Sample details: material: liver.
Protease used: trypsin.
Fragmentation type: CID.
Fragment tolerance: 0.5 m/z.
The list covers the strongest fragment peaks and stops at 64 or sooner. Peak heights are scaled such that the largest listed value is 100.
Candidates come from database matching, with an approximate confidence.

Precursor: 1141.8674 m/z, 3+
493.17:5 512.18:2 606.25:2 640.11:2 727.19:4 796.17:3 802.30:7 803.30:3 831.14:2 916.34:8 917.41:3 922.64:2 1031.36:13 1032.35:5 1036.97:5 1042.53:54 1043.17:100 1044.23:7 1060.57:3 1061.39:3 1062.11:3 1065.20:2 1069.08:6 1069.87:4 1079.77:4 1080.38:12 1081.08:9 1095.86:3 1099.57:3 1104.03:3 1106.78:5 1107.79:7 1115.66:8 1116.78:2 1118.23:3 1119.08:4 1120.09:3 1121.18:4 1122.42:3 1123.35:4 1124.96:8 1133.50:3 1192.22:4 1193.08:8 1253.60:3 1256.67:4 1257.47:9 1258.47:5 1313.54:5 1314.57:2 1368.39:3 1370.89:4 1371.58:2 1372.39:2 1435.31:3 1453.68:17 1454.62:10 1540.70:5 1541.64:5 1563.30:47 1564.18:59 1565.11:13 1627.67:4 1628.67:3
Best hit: [Carbamidomethyl]-AGLPC[Carbamidomethyl]QDLEFVQFHPTGIYGAGC[Carbamidomethyl]LITEGC[Carbamidomethyl]R
ID confidence: very weak
Competing matches: -
Observed mass: 3422.580 Da
Assignments:
| m/z | ion |
|---|---|
| 1042.53 | y27+++ |
| 1069.08 | y19++ |
| 1080.38 | y28+++ |
| 1192.22 | y21++ |
| 1256.67 | y22++ |
| 1370.89 | y24++ |
| 1563.30 | y27++ |
| 1627.67 | y15 |
| 1628.67 | y15 isotope |